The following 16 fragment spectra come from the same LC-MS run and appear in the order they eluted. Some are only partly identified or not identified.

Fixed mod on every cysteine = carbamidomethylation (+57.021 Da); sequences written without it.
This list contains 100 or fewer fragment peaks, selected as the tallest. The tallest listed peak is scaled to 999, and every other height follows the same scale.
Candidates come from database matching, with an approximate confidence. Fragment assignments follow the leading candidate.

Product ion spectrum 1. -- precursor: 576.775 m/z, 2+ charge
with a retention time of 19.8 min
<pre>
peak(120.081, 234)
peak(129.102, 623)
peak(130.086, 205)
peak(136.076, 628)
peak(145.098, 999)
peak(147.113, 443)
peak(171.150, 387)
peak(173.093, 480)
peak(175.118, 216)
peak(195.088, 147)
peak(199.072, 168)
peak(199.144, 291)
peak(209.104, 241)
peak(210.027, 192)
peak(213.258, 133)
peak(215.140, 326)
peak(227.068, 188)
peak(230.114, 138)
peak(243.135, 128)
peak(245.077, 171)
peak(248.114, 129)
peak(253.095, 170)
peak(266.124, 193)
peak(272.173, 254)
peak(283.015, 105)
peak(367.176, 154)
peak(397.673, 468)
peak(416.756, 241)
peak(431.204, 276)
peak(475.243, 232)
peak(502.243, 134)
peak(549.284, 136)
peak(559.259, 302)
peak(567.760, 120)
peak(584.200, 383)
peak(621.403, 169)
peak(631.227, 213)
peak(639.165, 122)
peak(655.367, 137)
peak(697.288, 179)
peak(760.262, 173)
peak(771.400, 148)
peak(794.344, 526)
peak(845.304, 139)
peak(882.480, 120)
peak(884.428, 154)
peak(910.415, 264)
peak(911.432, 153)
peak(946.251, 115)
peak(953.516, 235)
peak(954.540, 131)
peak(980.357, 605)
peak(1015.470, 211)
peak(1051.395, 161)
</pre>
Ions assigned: nothing assigned
Proposed sequence: unknown

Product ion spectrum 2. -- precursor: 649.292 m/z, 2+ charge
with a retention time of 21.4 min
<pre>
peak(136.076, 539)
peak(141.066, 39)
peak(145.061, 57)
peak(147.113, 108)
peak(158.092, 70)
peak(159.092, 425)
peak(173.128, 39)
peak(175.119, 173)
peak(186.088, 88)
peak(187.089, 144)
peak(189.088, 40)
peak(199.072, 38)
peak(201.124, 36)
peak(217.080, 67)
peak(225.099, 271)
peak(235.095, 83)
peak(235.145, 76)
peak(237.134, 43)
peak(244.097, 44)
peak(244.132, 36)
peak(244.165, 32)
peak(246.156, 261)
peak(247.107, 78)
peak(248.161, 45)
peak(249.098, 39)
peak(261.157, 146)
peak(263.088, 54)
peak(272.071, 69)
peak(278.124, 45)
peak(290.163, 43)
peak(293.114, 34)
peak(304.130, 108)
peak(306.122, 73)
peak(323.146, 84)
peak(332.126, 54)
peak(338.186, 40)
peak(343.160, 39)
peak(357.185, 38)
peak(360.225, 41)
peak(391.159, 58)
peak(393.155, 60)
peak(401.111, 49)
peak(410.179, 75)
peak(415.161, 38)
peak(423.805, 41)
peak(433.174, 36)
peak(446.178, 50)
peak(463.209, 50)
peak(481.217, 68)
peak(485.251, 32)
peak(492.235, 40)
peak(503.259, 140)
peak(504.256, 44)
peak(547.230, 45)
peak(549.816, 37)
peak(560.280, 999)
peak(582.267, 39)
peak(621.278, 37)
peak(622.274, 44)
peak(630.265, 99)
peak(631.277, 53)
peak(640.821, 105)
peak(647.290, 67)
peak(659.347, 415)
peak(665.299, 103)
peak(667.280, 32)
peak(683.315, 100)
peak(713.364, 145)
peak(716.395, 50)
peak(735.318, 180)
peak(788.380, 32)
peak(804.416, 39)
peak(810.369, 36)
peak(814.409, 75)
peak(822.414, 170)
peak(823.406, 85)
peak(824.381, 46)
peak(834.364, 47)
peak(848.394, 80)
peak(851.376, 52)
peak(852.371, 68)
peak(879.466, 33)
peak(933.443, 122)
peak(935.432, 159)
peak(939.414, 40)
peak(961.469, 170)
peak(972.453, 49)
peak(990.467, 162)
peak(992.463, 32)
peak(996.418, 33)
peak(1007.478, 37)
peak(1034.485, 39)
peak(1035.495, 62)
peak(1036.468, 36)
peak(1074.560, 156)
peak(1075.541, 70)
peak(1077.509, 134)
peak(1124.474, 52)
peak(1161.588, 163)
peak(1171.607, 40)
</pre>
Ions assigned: nothing assigned
Proposed sequence: not identified
A peptide near this m/z would explain some peaks: HSIFTPETNPR, charge 2, m/z 649.83; its peaks: 175.119 is y1; 225.099 is b2; 485.251 is b4; 814.409 is y7; 961.469 is y8; 1074.560 is y9; 1161.588 is y10

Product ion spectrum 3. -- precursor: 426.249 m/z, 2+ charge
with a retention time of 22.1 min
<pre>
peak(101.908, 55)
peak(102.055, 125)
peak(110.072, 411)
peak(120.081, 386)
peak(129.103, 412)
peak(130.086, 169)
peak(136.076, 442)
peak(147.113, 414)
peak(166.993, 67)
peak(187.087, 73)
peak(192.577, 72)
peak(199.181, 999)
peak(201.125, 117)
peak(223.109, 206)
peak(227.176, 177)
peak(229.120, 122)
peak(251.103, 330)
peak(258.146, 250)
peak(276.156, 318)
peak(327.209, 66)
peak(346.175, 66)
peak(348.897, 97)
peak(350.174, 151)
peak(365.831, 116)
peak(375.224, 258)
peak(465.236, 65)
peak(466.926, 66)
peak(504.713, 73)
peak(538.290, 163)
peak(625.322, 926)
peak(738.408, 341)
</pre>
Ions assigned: 147.113 is y1; 276.156 is y2; 375.224 is y3; 538.290 is y4; 625.322 is y5; 738.408 is y6; 227.176 is b2; 129.103 is y1-H2O; 130.086 is y1-NH3; 258.146 is y2-H2O; 199.181 is a2; 201.125 is internal LS; 223.109 is internal SY-CO; 229.120 is internal VE; 251.103 is internal SY; 350.174 is internal SYV; 102.055 is imm E; 136.076 is imm Y
Proposed sequence: LLSYVEK (prob. 98%)
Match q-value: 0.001

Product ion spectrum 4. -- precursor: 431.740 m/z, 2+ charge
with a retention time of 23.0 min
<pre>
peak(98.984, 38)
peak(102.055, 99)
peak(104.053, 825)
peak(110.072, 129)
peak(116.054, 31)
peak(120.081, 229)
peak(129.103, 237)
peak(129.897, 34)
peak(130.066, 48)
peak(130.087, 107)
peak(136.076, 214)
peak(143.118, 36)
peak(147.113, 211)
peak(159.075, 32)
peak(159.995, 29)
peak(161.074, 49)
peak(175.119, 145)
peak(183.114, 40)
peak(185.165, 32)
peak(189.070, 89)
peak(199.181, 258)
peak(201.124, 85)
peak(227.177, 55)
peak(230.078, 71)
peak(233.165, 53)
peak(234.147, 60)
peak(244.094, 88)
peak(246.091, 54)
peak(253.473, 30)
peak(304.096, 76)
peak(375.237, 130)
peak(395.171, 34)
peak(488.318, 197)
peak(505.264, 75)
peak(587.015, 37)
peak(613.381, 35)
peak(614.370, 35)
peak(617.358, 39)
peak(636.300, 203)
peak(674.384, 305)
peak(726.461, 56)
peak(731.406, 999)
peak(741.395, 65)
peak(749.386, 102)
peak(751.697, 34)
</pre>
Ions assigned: 147.113 is y1; 234.147 is y2; 505.264 is y5; 636.300 is y6; 749.386 is y7; 227.177 is b2; 129.103 is y1-H2O; 130.087 is y1-NH3; 199.181 is a2; 304.096 is internal MGD; 104.053 is imm M
Proposed sequence: LLMGDVSK (prob. 90%)
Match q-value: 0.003

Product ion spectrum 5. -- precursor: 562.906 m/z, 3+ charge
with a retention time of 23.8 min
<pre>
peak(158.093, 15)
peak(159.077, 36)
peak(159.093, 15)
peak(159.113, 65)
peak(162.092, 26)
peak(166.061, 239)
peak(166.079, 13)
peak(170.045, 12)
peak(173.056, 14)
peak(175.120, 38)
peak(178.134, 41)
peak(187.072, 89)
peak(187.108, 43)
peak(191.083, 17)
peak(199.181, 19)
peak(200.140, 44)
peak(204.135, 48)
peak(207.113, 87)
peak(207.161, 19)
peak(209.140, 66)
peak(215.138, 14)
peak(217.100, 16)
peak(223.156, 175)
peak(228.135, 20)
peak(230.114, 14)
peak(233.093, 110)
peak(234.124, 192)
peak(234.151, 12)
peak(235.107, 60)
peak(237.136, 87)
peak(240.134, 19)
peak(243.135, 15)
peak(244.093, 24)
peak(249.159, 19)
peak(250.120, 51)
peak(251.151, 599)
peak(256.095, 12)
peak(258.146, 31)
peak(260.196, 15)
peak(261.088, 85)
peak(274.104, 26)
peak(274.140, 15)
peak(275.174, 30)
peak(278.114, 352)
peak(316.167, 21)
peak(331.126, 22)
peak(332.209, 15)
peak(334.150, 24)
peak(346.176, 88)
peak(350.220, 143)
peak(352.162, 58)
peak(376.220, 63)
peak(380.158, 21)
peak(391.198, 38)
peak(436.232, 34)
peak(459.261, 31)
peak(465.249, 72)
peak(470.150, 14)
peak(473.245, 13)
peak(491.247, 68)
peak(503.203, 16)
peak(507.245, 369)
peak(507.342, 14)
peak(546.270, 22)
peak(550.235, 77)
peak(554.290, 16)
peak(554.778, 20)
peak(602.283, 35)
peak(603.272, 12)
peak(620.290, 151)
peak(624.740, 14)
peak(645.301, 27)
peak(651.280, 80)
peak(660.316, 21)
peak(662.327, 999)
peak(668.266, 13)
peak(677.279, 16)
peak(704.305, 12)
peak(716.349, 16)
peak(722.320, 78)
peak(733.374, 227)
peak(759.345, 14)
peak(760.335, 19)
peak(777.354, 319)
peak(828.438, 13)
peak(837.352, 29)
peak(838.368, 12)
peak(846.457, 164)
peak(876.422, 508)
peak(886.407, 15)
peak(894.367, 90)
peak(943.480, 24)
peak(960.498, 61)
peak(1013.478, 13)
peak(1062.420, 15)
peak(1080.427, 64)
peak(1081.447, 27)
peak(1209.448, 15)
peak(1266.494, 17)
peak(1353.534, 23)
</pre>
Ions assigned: nothing assigned
Proposed sequence: no confident match
A peptide near this m/z would explain some peaks: YNILEDTQK, charge 2, m/z 562.29; its peaks: 275.174 is y2; 278.114 is b2; 376.220 is y3; 391.198 is b3; 491.247 is y4; 620.290 is y5; 733.374 is y6; 846.457 is y7; 960.498 is y8

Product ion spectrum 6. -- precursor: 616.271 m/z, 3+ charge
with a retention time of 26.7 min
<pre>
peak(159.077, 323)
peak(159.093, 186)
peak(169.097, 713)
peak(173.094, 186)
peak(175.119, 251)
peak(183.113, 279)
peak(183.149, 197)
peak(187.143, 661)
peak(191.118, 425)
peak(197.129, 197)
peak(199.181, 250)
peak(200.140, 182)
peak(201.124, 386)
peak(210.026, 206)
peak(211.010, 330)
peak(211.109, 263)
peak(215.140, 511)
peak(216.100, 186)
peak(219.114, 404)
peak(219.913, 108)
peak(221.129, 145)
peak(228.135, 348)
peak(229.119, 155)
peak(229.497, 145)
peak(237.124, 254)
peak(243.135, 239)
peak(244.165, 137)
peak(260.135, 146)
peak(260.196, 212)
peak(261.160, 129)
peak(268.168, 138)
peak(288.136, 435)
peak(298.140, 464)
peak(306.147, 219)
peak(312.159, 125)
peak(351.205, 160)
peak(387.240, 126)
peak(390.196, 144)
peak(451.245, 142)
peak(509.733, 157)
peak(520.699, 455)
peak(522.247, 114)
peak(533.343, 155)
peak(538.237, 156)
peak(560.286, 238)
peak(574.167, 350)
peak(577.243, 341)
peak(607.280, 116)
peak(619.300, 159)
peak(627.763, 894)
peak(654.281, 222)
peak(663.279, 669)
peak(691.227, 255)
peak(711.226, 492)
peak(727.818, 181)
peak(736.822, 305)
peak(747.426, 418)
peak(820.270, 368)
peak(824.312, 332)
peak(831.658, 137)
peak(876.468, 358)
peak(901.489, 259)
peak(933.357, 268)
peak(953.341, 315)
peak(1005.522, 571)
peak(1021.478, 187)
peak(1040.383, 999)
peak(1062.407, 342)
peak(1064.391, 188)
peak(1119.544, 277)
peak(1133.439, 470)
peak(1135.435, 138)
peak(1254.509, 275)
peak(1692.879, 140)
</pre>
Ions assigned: nothing assigned
Proposed sequence: unidentified

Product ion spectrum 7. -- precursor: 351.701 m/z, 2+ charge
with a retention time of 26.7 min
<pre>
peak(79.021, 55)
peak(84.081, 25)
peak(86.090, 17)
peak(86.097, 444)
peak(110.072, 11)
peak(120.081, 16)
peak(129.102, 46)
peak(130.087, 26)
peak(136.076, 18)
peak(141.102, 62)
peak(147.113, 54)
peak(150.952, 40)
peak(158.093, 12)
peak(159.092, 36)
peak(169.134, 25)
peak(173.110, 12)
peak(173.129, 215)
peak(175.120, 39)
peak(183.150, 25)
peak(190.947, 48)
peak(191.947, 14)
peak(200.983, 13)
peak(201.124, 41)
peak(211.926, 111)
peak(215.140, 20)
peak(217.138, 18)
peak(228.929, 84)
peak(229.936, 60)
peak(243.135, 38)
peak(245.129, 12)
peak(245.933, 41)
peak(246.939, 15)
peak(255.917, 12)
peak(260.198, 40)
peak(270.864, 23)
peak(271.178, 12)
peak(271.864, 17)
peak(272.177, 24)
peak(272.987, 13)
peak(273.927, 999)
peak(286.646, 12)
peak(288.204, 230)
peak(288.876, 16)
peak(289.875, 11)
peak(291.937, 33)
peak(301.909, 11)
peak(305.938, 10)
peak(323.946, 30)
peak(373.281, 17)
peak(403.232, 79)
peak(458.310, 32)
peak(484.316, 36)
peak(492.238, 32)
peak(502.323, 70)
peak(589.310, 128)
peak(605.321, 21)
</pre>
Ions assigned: nothing assigned
Proposed sequence: no reliable match

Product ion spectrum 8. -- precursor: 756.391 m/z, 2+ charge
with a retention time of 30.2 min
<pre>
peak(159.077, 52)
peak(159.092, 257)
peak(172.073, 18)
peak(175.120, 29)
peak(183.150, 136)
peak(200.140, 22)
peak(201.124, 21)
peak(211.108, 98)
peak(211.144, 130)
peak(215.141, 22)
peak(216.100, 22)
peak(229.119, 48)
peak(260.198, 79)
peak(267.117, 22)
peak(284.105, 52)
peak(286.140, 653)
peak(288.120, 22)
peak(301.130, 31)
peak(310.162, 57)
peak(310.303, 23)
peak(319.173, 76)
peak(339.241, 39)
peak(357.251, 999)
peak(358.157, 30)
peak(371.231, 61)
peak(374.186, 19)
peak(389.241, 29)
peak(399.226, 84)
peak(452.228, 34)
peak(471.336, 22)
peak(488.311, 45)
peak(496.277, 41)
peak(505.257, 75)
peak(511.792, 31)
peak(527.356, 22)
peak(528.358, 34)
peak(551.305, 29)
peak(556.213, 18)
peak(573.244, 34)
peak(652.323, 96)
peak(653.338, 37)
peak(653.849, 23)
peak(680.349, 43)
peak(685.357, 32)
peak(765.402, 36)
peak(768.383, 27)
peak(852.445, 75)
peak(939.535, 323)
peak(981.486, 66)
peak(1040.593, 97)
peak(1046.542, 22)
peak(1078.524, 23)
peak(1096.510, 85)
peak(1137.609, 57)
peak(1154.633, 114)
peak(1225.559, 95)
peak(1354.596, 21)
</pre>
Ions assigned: 939.535 is y7; 1040.593 is y8; 1154.633 is y9; 229.119 is b2; 358.157 is b3; 573.244 is b5; 511.792 is y8-H2O^2; 1137.609 is y9-NH3; 211.108 is b2-H2O; 201.124 is a2
Proposed sequence: LDENTKMEIYKK (prob. 25%)
Probably co-isolated: TGEEDESLFWSGR, charge 2, m/z 756.84; its peaks: 159.077 is b2; 175.120 is y1; 288.120 is b3; 319.173 is y3; 652.323 is y5; 765.402 is y6; 981.486 is y8; 1096.510 is y9; 1354.596 is y11

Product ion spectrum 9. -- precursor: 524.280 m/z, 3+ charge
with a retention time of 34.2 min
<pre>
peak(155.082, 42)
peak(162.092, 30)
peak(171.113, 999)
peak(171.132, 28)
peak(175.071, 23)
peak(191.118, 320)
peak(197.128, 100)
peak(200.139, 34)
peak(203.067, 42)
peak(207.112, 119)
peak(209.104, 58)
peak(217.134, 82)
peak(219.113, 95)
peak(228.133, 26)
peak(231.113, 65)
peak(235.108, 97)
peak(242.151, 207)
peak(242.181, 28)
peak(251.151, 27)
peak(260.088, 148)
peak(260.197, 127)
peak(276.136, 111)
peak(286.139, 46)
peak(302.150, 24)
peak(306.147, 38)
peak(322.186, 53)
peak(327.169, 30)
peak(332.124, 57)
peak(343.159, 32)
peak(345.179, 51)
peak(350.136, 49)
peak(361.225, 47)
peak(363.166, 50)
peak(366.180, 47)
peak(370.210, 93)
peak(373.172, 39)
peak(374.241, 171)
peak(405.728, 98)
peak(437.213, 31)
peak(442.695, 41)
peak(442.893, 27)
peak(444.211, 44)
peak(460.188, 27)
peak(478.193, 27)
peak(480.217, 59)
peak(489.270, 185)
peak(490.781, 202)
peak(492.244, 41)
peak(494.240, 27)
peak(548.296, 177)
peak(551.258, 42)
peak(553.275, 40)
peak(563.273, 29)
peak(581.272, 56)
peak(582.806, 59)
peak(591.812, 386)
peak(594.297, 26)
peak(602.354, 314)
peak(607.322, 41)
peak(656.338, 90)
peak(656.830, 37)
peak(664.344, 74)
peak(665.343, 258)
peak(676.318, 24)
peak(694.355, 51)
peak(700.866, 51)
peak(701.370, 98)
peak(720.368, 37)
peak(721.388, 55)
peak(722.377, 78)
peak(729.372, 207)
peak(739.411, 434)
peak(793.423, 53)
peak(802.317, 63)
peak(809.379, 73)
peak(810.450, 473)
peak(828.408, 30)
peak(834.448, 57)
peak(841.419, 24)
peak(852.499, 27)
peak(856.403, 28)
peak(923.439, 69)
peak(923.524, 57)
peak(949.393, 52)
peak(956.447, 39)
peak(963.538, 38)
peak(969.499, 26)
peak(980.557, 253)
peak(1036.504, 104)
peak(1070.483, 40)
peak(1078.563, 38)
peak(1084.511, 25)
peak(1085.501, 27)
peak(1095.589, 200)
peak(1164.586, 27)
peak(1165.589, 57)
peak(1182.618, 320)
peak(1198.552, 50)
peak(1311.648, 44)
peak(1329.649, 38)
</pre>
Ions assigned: nothing assigned
Proposed sequence: unidentified

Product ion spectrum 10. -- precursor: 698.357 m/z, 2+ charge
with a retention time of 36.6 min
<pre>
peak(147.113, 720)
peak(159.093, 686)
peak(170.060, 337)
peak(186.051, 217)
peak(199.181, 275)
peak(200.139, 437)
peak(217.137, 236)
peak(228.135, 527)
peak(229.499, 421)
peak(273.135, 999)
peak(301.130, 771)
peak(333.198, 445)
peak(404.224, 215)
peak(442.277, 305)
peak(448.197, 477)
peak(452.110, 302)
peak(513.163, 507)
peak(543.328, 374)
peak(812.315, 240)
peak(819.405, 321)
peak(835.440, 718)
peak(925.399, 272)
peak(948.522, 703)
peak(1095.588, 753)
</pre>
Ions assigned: 442.277 is y4; 543.328 is y5; 835.440 is y7; 948.522 is y8; 1095.588 is y9; 301.130 is b2; 448.197 is b3; 273.135 is a2; 159.093 is imm W
Proposed sequence: NWFLYETPGIR (prob. 95%)
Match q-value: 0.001

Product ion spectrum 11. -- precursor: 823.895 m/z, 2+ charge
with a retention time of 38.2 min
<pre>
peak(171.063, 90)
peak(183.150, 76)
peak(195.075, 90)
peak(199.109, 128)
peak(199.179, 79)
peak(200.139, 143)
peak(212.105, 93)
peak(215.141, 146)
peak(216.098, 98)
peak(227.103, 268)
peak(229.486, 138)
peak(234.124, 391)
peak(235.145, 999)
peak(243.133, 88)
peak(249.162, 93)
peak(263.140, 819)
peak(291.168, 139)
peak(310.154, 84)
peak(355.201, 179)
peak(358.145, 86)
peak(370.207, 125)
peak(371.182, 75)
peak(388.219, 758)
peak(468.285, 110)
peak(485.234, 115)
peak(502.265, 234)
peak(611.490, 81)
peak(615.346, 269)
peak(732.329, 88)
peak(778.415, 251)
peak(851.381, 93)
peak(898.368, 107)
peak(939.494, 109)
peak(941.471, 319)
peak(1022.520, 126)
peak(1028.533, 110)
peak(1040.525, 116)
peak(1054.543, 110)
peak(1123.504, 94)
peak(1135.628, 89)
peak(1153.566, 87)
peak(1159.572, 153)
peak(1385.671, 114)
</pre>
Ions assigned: 1028.533 is y8; 1159.572 is y9; 1385.671 is b11; 234.124 is a2
Proposed sequence: NFPEMYDVYILDK (prob. 70%)
Probably co-isolated: YVIPEKLLDNETLYYLNPSGK, charge 3, m/z 823.77; its peaks: 263.140 is b2; 291.168 is y3; 388.219 is y4; 502.265 is y5; 615.346 is y6; 778.415 is y7; 941.471 is y8

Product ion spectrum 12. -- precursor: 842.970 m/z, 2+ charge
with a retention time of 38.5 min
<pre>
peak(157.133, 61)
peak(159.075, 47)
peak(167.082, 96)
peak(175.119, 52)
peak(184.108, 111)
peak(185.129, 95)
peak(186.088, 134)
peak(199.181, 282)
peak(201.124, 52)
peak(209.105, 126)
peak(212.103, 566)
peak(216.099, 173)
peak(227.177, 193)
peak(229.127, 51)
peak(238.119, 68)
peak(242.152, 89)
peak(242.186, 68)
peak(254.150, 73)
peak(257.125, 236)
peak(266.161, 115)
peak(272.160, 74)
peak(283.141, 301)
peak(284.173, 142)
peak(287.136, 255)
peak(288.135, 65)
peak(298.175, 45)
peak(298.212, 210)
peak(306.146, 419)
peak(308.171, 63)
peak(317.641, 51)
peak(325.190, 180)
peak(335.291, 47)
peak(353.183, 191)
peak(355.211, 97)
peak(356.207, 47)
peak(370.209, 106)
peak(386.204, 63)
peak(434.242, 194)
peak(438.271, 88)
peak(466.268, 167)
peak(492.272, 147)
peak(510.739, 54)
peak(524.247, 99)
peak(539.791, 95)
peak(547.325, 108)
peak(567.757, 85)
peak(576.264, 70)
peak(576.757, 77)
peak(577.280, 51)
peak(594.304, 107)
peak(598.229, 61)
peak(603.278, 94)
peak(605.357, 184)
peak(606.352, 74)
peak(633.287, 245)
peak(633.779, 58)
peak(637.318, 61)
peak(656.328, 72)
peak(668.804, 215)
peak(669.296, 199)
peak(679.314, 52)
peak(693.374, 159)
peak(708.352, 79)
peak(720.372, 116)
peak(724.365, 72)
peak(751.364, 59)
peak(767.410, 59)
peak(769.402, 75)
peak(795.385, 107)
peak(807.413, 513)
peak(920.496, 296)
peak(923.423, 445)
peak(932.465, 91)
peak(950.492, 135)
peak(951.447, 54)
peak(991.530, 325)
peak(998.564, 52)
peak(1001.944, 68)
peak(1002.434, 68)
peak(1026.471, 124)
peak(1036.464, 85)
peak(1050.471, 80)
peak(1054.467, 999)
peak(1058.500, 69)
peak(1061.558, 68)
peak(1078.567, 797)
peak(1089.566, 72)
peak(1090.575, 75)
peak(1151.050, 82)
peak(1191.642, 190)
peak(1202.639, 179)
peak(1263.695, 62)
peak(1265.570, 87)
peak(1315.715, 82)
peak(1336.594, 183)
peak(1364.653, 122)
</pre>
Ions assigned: nothing assigned
Proposed sequence: no peptide assigned

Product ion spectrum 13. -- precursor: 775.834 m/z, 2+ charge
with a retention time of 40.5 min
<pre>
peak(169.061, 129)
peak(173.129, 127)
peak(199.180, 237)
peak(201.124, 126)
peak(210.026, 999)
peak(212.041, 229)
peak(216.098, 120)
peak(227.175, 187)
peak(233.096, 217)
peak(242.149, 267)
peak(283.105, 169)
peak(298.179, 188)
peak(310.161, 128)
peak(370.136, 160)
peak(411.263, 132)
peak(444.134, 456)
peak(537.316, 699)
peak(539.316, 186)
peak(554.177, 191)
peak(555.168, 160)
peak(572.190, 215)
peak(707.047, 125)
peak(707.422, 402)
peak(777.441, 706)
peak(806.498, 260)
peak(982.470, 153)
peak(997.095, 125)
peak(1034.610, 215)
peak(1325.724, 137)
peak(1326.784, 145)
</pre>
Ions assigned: nothing assigned
Proposed sequence: not identified

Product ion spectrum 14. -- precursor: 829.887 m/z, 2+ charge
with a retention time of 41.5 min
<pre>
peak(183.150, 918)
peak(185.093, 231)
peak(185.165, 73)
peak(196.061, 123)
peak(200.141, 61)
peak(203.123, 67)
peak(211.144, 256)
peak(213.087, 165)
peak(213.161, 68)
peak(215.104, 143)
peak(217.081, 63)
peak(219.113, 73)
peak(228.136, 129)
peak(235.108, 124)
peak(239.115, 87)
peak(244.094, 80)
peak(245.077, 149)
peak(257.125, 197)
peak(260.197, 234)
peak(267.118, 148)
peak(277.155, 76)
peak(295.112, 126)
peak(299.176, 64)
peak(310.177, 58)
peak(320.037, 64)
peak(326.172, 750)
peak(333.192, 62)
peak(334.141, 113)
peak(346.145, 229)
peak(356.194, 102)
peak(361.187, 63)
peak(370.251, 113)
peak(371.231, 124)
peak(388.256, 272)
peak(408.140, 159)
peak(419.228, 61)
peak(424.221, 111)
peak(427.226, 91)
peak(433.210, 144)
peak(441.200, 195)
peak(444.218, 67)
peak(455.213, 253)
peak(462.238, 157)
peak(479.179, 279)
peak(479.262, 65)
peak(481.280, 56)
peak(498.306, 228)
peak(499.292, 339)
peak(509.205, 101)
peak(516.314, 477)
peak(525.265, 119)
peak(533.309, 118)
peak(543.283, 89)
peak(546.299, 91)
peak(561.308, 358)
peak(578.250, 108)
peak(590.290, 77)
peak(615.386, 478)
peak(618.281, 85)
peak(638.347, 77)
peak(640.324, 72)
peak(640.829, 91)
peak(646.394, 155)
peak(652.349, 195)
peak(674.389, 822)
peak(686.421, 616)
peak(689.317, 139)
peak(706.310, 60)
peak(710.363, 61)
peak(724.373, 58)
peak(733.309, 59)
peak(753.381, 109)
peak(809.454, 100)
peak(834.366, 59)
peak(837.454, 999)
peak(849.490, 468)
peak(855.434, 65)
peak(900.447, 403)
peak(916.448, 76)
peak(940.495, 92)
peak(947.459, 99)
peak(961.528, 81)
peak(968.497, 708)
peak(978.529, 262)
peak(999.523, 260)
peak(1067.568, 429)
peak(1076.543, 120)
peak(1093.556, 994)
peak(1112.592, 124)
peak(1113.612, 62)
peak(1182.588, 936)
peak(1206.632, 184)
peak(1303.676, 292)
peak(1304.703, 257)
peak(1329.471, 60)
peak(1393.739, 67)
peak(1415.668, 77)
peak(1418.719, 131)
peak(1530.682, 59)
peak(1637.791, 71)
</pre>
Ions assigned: nothing assigned
Proposed sequence: unidentified
A peptide near this m/z would explain some peaks: KGFEVIYMVDPIDEYAVQQLK, charge 3, m/z 829.10; its peaks: 260.197 is y2; 333.192 is b3; 388.256 is y3; 462.238 is b4; 516.314 is y4; 615.386 is y5; 674.389 is b6; 686.421 is y6; 837.454 is b7; 968.497 is b8; 978.529 is y8; 1093.556 is y9; 1182.588 is b10; 1206.632 is y10; 1418.719 is y12

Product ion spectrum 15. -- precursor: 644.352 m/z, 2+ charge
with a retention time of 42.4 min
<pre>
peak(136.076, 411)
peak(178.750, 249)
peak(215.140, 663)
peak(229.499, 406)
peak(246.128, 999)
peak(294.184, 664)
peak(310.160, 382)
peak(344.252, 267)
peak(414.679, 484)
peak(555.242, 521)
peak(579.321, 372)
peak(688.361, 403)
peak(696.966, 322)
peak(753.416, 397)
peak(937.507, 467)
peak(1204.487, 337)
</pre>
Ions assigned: nothing assigned
Proposed sequence: not identified

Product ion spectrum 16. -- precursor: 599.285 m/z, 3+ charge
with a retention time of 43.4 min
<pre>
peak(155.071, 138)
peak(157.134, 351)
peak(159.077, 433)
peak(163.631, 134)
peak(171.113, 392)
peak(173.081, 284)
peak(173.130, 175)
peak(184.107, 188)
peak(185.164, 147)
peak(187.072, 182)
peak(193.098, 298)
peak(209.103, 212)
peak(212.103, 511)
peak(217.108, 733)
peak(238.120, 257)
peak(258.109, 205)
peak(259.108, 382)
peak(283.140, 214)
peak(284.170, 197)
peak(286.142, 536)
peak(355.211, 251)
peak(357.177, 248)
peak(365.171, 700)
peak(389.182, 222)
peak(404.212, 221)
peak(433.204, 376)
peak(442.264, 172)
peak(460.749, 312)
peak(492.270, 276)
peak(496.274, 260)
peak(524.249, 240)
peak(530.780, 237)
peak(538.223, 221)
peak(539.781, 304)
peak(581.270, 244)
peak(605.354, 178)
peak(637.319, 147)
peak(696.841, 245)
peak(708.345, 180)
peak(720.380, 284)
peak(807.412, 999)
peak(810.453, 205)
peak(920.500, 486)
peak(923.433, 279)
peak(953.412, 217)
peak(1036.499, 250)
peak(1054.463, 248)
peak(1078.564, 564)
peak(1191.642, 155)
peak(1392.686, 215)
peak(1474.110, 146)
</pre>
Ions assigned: nothing assigned
Proposed sequence: unidentified
A peptide near this m/z would explain some peaks: VADALTNAVAHVDDMPNALSALSDLHAHK, charge 5, m/z 600.11; its peaks: 171.113 is b2; 284.170 is y2; 286.142 is b3; 355.211 is y3; 357.177 is b4; 492.270 is y4; 605.354 is y5; 720.380 is y6; 807.412 is y7; 920.500 is y8; 1078.564 is y10; 1191.642 is y11

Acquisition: Biotin labelling (50 µM); streptavidin bead enrichment; SP3 tryptic digestion; nanoLC on HSS-T3 C18 with a 40-min gradient; Orbitrap Exploris 480 positive-mode DDA Top10; label-free quantification in MaxQuant; three technical replicates. The sample: organism: Plasmodium falciparum; strain: NF54; extract: streptavidin pull-down of biotinylated proteins; method: nanoLC-MS/MS Orbitrap Exploris 480 DDA positive mode. Proteolysis: trypsin. These are HCD spectra.